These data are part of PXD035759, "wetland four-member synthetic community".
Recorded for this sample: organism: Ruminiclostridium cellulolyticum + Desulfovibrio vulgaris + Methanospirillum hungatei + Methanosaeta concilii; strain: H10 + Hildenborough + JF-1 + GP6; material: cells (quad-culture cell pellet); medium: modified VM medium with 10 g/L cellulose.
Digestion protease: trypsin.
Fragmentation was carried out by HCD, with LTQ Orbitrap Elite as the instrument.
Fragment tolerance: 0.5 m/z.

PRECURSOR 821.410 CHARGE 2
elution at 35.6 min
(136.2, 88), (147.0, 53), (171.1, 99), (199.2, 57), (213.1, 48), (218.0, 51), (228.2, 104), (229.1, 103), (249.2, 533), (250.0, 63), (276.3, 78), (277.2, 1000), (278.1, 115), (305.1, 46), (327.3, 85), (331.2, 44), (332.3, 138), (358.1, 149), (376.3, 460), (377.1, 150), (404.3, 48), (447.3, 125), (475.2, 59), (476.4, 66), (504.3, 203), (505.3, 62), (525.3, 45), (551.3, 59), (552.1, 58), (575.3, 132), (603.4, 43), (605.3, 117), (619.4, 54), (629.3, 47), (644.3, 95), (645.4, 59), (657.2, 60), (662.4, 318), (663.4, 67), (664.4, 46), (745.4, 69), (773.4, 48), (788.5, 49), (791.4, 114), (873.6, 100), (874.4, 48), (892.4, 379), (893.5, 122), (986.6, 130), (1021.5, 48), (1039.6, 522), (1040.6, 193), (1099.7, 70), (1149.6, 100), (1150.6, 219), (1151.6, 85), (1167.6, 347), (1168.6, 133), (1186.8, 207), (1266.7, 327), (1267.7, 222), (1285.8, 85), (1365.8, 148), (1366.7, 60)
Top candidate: YLVVQFTEGTGDNAK
Assignment confidence: confident, 99%
Lower-ranked matches: none in contention
Modifications: none
Chemical formula: C73H112N18O25
Calculated mass: 1640.8046 Da
Share of listed intensity explained: 73%
From protein: Atrophied bacterial Ig domain-containing protein (Ccel_3020, B8I8Y0)
Residues: 1188-1202
Organism: Ruminiclostridium cellulolyticum
Observed mass: 1640.805 Da
Residues the ladder does not order: Y1-L2, N13-K15
Fragment ions:
277.2: b2
249.2: a2
1039.6: y10
376.3: b3
892.4: y9
1167.6: y11
1266.7: y12
662.4: y7
1267.7: y12 iso1
1150.6: y11-NH3
504.3: y5
1040.6: y10 iso1
377.1: b3 iso1
1365.8: y13
332.3: y3
1168.6: y11 iso1
575.3: a5 or y11-H2O^2+
447.3: y4
893.5: y9 iso1
605.3: y6
791.4: y8
1149.6: y11-H2O
644.3: y7-H2O
1151.6: y11-NH3 iso1
663.4: y7 iso1
505.3: y5 iso1
1366.7: y13 iso1
475.2: b4
773.4: y8-H2O
1021.5: y10-H2O
603.4: b5